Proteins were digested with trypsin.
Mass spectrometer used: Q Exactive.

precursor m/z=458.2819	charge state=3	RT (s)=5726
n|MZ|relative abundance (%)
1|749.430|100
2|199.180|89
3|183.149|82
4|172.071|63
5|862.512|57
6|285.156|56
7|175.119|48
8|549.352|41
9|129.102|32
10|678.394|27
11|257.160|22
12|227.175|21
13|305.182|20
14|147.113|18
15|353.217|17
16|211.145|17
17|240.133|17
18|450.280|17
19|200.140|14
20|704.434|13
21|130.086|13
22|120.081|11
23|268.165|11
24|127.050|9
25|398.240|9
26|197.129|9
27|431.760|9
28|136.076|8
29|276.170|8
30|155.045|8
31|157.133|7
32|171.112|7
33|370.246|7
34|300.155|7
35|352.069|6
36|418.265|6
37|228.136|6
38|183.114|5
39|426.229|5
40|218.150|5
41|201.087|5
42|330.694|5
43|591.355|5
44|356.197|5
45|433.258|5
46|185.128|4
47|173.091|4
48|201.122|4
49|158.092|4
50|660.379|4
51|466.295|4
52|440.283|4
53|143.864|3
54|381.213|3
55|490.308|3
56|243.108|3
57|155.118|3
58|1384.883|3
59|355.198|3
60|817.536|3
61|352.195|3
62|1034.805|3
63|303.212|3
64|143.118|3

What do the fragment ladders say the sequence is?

The precursor sits at m/z 458.2819 with charge 3+, so the neutral mass is 1371.824 Da.

y series, C-terminal residue first, counted from water plus a proton (19.018):
y1 175.119: +156.101 = R
y2 303.212: +128.093 = K
y3 450.280: +147.068 = F
y4 549.352: +99.072 = V
y5 678.394: +129.042 = E
y6 749.430: +71.036 = A
y7 862.512: +113.082 = L/I
Delta mass, final y ion to intact peptide (MH+): 510.32 = a gap, not read here

b ions, from the N-terminus, starting at a proton (1.007):
b2 227.175: +226.168 = maybe L/I + L/I
b4 398.240: +171.065 = a mass that would fit G + N

Joining the ladders at b 398.240 and y 862.512: 113.09 = L/I

From these steps alone: [226.168][171.065]LLAEVFKR. L = Leu or Ile.

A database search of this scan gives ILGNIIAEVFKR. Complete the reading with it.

- IL: calculated 226.168, observed 226.168
- GN: calculated 171.064, observed 171.065
The whole peptide comes to 1371.824 Da, against 1371.824 measured.

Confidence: very strong
Fragment assignments:
175.119,y(1)
303.212,y(2)
450.280,y(3)
549.352,y(4)
678.394,y(5)
749.430,y(6)
862.512,y(7)
431.760,y(7)^2
227.175,b(2)
398.240,b(4)
158.092,y(1)-17
433.258,y(3)-17
660.379,y(5)-18
330.694,y(5)-18^2
381.213,b(4)-17
591.355,b(11)-17^2
199.180,a(2)
370.246,a(4)
143.118,int(LG-28)
157.133,int(IA-28)
171.112,int(LG)
172.071,int(GN)
173.091,int(AE-28)
185.128,int(IA)
200.140,int(NI-28)
201.087,int(AE)
228.136,int(NI)
276.170,int(FK)
285.156,int(LGN)
300.155,int(AEV)
120.081,immonium F